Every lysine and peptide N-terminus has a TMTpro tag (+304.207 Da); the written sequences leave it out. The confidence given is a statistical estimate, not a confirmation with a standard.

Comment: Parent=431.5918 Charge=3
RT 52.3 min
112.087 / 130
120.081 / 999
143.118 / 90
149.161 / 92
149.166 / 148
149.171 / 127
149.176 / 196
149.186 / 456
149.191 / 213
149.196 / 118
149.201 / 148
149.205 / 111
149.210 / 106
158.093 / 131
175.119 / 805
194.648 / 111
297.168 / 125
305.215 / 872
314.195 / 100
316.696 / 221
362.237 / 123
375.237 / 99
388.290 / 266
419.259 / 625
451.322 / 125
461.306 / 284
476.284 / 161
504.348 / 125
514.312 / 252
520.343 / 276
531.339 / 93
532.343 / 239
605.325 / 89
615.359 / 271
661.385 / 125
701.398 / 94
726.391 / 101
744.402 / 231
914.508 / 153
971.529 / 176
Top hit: GGLETSLRR (99%)
Calculated monoisotopic mass: 1291.7533 Da; Error: +0.2 ppm; Intensity explained: 49%; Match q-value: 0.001; Precursor neutral mass: 1291.754 Da
Fragment annotation: R-NH3 immonium (112.09), y1-NH3 (158.09), y1 (175.12), tag ion (305.22), y2-NH3 (314.20), y5^2 (316.70), b1 (362.24), b2 (419.26), a3 (504.35), y4-NH3 (514.31), y4 (531.34), b3 (532.34), y5-NH3 (615.36), b4 (661.39), y6-NH3 (744.40), y8-NH3 (914.51)

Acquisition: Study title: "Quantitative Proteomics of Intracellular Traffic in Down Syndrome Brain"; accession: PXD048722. The sample derives from Mus musculus. The study asks whether chronic fluoxetine treatment in young adulthood changes the synaptic proteome of the cerebral cortex in the Ts65Dn Down syndrome mouse model compared with euploid littermates. Male trisomic and euploid mice received fluoxetine or water from 28 to 88 days of age (4 per group), and synaptic fractions were compared by multiplexed quantitative proteomics. Sample conditions: strain: Ts65Dn x B6C3F1 offspring; material: cerebral cortex synaptic fraction; extract: Triton-insoluble synaptic fraction. The protease used was trypsin. Spectrometer: Orbitrap Fusion.